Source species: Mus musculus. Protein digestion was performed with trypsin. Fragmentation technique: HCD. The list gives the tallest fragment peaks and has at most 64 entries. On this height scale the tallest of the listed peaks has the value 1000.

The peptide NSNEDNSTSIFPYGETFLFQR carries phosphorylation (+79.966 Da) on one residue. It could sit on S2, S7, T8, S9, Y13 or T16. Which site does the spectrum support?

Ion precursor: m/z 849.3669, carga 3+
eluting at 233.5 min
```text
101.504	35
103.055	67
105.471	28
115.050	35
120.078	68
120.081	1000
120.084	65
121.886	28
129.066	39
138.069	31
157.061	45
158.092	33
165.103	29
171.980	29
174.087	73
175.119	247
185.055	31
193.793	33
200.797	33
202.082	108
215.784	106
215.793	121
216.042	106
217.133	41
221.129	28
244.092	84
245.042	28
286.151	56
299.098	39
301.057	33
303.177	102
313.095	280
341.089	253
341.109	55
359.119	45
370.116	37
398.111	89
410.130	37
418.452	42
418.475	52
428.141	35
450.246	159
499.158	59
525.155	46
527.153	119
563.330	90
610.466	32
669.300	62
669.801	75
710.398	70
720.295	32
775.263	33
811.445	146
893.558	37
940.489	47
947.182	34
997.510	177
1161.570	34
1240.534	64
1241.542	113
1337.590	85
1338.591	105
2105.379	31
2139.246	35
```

Position of the modification: Y13. Written out: NSNEDNSTSIFPY(ph)GETFLFQR. y(6) at 811.445, y(7) at 940.489 and y(8) at 997.510 can be explained by Y13 but not by T16. When tested against y(10)^2+ at 669.300, y(9) at 1240.534 and y(10) at 1337.590, the placement at Y13 holds and the placement at S9 does not. Looking at y(10)^2+ at 669.300, y(9) at 1240.534 and y(10) at 1337.590, the match is with Y13, not with T8.

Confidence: 99%
Matched peaks: 120.081 Imm-F; 158.092 y(1)-NH3; 174.087 a(2); 175.119 y(1); 185.055 b(2)-NH3; 202.082 b(2); 216.042 Imm-Y(ph); 244.092 internal-NE; 286.151 y(2)-NH3; 299.098 b(3)-NH3; 301.057 internal-Y(ph)G; 303.177 y(2); 313.095 internal-PY(ph)-CO; 341.089 internal-PY(ph); 341.109 internal-NED-H2O; 359.119 internal-NED; 398.111 internal-PY(ph)G; 428.141 b(4)-NH3; 450.246 y(3); 527.153 internal-PY(ph)GE; 563.330 y(4); 669.300 y(10)^2+; 669.801 y(10)^2+ M+1; 710.398 y(5); 811.445 y(6); 940.489 y(7); 997.510 y(8); 1240.534 y(9); 1337.590 y(10); 1338.591 y(10) M+1